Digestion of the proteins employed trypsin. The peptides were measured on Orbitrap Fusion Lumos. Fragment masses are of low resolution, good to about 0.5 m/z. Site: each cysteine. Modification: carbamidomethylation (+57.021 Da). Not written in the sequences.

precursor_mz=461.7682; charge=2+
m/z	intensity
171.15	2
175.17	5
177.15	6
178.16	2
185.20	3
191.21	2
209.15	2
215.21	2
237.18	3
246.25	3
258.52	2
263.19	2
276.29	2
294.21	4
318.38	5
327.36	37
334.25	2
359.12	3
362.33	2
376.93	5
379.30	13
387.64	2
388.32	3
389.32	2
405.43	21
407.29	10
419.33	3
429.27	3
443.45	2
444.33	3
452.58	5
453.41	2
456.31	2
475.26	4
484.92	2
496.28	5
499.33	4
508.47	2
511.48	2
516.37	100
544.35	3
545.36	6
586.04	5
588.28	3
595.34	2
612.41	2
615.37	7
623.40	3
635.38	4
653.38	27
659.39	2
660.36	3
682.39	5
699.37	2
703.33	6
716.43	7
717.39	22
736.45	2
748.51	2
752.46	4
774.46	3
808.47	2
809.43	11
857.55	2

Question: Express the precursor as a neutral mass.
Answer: 921.522 Da. Working: subtract the proton mass 1.00728 from the m/z, then multiply by 2.

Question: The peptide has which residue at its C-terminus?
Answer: That is arginine (R).

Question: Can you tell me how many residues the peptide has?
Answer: Residue count: 8.

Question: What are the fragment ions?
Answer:
175.17	y1
419.33	y3
516.37	y4
653.38	y5
327.36	y5++
752.46	y6
809.43	y7
405.43	y7++
407.29	b4
635.38	b6
748.51	b7
499.33	y4-NH3
379.30	a4

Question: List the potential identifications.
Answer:
1. LGVHPMLR (prob. 99%)

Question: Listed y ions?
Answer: y1, y3, y4, y5, y6 and y7.

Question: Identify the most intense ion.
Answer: The identity of the m/z 516.37 peak is y4: the last 4 residues (PMLR), charge 1+.

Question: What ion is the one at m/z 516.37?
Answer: That's y4 at m/z 516.37, in other words the last 4 residues (PMLR), charge 1+.